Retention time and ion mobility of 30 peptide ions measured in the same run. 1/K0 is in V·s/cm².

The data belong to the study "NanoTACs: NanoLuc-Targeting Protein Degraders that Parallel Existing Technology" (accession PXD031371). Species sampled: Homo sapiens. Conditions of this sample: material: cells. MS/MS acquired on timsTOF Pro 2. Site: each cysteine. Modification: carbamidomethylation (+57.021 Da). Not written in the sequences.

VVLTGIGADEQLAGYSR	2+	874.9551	82.9	1.057
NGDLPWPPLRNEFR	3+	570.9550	88.7	0.807
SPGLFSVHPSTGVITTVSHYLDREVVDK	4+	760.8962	100.4	0.953
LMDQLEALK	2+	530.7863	72.3	0.853
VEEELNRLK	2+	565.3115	41.2	0.888
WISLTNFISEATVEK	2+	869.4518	107.4	1.088
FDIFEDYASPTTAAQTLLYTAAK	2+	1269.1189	111.5	1.406
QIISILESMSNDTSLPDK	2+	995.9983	101.3	1.149
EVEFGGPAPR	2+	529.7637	48.3	0.829
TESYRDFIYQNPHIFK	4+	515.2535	79.8	0.809
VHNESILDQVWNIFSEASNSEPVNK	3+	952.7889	113.3	1.049
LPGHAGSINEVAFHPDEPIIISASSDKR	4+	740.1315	80.4	0.953
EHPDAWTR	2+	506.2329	14.8	0.808
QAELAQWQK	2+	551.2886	47.6	0.860
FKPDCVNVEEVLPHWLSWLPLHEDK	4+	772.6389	109.7	0.951
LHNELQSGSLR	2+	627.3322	39.6	0.912
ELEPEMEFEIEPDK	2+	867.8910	89.9	1.056
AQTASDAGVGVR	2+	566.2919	35.1	0.871
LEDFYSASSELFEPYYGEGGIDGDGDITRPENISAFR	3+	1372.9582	107.6	1.161
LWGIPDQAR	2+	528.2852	73.8	0.840
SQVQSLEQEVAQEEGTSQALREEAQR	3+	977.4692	86.9	1.145
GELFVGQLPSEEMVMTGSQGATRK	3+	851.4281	90.9	1.066
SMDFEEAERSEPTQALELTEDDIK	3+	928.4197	93.1	0.984
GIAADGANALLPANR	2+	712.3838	69.3	0.940
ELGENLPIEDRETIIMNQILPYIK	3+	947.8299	109.8	0.996
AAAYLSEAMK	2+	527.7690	53.0	0.837
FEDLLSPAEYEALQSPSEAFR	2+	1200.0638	104.4	1.258
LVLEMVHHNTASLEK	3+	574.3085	59.7	0.863
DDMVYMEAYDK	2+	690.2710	73.5	0.932
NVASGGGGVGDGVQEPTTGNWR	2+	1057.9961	63.9	1.128